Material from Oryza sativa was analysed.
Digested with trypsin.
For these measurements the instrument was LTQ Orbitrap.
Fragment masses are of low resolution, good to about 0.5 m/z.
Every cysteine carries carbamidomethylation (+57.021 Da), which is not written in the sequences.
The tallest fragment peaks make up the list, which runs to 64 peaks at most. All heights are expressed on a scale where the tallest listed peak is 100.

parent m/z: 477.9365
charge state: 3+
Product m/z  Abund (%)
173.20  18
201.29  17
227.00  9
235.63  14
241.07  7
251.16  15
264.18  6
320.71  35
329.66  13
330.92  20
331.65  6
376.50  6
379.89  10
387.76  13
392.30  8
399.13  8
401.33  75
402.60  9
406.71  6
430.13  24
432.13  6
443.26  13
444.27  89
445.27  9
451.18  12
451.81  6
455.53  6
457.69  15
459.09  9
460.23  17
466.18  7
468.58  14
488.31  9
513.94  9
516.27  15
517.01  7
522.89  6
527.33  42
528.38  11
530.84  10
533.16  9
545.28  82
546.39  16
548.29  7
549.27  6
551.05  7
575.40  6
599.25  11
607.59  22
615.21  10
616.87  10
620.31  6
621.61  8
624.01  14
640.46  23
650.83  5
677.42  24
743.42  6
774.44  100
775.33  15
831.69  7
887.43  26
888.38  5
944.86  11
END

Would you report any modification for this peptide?
No reportable modification.

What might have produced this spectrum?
{"AELHPLLLGSPER": "99%"}

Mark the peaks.
774.44 is b7, 444.27 is b8 2+, 545.28 is y5, 401.33 is y3, 527.33 is y5-H2O, 320.71 is y6-H2O 2+, 887.43 is b8, 173.20 is a2, 201.29 is y3 2+ or b2, 546.39 is y5 isotope, 775.33 is b7 isotope, 516.27 is b10 2+, 443.26 is y8 2+, 329.66 is y6 2+, 387.76 is b7 2+, 451.18 is b4, 528.38 is y5-H2O isotope, 488.31 is y4, 548.29 is b5, 620.31 is b12-H2O 2+, 888.38 is b8 isotope

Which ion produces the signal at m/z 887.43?
Peak m/z 887.43 -> b8: the first 8 residues (AELHPLLL), charge 1+.

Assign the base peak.
The peak at m/z 774.44 is the ion b7, which here means the first 7 residues (AELHPLL), charge 1+.